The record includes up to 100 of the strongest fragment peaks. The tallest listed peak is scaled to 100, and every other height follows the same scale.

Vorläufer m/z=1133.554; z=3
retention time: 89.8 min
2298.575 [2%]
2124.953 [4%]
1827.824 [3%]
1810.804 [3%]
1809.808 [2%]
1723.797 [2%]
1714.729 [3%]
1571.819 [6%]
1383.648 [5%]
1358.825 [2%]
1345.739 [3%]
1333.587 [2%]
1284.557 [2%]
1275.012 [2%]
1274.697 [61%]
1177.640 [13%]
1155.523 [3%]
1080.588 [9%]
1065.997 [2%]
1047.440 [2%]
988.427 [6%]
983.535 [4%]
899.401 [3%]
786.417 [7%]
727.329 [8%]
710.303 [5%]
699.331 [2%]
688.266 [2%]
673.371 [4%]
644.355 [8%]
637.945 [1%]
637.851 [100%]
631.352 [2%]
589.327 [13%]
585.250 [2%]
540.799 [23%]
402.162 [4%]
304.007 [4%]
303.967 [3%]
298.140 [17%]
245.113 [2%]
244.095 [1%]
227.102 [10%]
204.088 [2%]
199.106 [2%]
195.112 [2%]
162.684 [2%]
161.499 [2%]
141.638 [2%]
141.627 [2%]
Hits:
1. SAENPEVTAQQEVDTDLPEAPPPPLEPAVMAR: 0.90
Mods: none
Chemical formula: C146H232N38O53S
Calculated mass: 3397.6348 Da
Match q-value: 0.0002
Protein's organism: Bos taurus
Measured neutral mass: 3397.640 Da
Residues the ladder does not order: S1-N4, P5-V7, T8-A9, D14-D16, P18-E19, P24-E26, P27-R32
Assignments: y6 at 644.355, y9 at 983.535, y10 at 1080.588, y10++ at 540.799, y11 at 1177.640, y11++ at 589.327, y12 at 1274.697, y12++ at 637.851, y13 at 1345.739, y13++ at 673.371, y15 at 1571.819, y15++ at 786.417, b4 at 402.162, b7 at 727.329, b9 at 899.401, b11 at 1155.523, b12 at 1284.557, b13 at 1383.648, b16 at 1714.729, b17 at 1827.824, b20 at 2124.953, b7-NH3 at 710.303, b17-H2O at 1809.808, b17-NH3 at 1810.804, a7 at 699.331, int(PP) at 195.112, int(PE-CO) at 199.106, int(PE) at 227.102, int(EN) at 244.095, int(PEA) at 298.140

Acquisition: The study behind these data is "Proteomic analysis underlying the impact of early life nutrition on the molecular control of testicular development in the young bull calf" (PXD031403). Organism: Bos taurus. The sample: material: testes parenchyma. The digesting enzyme was trypsin. Mass spectrometer Q Exactive, fragmentation HCD.